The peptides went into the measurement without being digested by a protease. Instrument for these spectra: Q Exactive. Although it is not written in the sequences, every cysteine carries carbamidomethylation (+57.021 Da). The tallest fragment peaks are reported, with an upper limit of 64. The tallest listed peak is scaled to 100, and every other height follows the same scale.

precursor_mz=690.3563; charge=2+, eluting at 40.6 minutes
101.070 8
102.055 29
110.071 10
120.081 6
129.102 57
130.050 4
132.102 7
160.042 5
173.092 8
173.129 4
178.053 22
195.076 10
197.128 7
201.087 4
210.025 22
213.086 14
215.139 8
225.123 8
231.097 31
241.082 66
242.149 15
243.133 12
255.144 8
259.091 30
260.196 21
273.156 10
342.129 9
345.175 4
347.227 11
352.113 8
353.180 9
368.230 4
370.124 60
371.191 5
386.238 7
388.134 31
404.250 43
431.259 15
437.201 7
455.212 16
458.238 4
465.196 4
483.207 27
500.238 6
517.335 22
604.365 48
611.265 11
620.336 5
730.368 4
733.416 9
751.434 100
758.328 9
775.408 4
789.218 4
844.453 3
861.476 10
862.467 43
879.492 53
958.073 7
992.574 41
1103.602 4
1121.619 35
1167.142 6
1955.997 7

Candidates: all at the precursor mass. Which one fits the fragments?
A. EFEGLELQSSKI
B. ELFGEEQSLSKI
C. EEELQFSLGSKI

C
Tally of matched b and y ions: 4 for A, 4 for B and 12 for C.

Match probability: 99%
Interpreted peaks: {"101.07": "immonium Q", "102.06": "a1", "120.08": "immonium F", "132.10": "y1", "215.14": "internal-EL-CO", "225.12": "internal-EL-H2O", "231.10": "a2", "241.08": "b2-H2O", "242.15": "internal-LQ", "243.13": "internal-EL", "255.14": "internal-GSK-H2O", "259.09": "b2", "260.20": "y2", "273.16": "internal-GSK", "345.18": "internal-SLGS", "347.23": "y3", "353.18": "internal-ELQ-H2O", "370.12": "b3-H2O", "371.19": "internal-ELQ", "386.24": "y4-H2O", "388.13": "b3", "404.25": "y4", "483.21": "b4-H2O", "500.24": "internal-EELQ", "517.34": "y5", "604.37": "y6", "611.27": "b5-H2O", "751.43": "y7", "758.33": "b6-H2O", "861.48": "y8-H2O", "862.47": "y8-NH3", "879.49": "y8", "992.57": "y9", "1103.60": "y10-H2O", "1121.62": "y10"}